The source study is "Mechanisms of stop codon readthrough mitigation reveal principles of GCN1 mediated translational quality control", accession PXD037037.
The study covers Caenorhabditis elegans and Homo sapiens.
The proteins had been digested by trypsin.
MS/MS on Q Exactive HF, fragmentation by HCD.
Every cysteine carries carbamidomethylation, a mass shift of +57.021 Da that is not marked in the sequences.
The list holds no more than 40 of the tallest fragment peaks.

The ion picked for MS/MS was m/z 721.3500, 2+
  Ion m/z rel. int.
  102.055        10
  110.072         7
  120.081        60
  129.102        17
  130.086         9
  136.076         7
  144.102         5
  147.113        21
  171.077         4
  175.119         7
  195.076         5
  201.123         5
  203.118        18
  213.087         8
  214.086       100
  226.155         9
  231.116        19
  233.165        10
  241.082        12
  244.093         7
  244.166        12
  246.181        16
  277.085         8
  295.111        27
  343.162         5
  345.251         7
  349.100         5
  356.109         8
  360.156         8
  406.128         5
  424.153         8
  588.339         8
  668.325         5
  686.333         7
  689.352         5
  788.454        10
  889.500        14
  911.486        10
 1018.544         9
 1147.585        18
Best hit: FM[Oxidation]EETSLNEVVK 99%
PTMs: oxidation on M2
Elemental formula: C62H100N14O23S
Theoretical neutral mass: 1440.6806 Da
Precursor error: +3.3 ppm
Matched intensity: 48%
From protein: UPF0506 domain-containing protein (C17H12.11, O45082)
Residues: 59-70
Measured neutral mass: 1440.685 Da
Order taken from the database: F1-M2, S6-L7, N8-E9
Peak annotations:
immonium F: 120.08
b2: 295.11
y1: 147.11
y10: 1147.59
y1-H2O: 129.10
y2: 246.18
y8: 889.50
y7: 788.45
immonium E: 102.06
y1-NH3: 130.09
y9: 1018.54
b3: 424.15
b3-CH4SO: 360.16
y5: 588.34
y3: 345.25
M[Oxidation]EE internal: 406.13
parent-CH4SO²⁺: 689.35
NEV internal: 343.16